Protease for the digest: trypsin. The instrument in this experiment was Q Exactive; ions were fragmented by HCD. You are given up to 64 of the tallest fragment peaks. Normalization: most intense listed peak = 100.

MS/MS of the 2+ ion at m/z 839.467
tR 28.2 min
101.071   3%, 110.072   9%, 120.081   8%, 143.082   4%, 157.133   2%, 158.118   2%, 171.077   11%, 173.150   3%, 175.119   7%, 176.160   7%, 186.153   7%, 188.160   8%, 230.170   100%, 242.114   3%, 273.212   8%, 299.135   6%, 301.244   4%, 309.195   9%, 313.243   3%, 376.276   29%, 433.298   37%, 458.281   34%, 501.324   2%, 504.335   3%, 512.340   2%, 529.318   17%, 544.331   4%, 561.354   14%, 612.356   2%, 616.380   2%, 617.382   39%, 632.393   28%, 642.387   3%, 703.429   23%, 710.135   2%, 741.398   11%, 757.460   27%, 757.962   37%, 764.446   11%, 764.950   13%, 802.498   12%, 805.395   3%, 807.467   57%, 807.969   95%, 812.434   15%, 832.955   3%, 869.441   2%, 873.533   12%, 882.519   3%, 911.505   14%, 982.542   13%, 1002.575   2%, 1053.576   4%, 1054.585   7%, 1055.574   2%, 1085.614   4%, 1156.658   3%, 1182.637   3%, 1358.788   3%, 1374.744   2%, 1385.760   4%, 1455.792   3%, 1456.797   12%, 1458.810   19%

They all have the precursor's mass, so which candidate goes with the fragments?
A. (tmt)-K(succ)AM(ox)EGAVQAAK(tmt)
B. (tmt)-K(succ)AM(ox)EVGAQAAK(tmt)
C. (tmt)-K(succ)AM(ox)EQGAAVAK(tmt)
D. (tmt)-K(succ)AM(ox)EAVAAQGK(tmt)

D

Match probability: 90%
Ions assigned: intact tag at 230.170, p-CH4SO²⁺ isotope at 807.969, p-CH4SO²⁺ at 807.467, y(2) at 433.298, b(1) at 458.281, y(1) at 376.276, y(4) at 632.393, y(5) at 703.429, b(2) at 529.318, b(5)-CH4SO at 812.434, b(6)-CH4SO at 911.505, y(3) at 561.354, b(7)-CH4SO at 982.542, y(7) at 873.533, y(6) at 802.498, b(4)-CH4SO at 741.398, y(9)-CH4SO at 1085.614, b(8)-CH4SO at 1053.576, y(3)-NH3 at 544.331, y(10)-CH4SO at 1156.658, immonium Q at 101.071, b(4) at 805.395, a(2) at 501.324, y(8) at 1002.575, b(3)-CH4SO at 612.356